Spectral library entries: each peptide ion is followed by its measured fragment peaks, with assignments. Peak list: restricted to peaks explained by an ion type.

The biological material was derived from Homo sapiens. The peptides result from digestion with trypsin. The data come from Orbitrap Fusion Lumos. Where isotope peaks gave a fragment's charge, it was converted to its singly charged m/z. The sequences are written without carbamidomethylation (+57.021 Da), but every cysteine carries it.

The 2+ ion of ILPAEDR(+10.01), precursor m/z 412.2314
141.102 21 int. PA-28
169.098 16 int. PA
185.128 89 y1
199.181 188 a2
227.176 43 b2
355.689 19 y6^2+
429.197 43 y3
500.235 119 y4
597.288 999 y5
710.376 39 y6
Assignment confidence: 0.85

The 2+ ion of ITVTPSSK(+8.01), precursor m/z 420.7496
137.116 245 y1-18
155.127 352 y1
187.144 698 a2
197.128 239 b2-18
215.139 358 b2
426.244 976 y4
527.292 384 y5
626.362 895 y6
727.407 999 y7
Assignment confidence: 0.99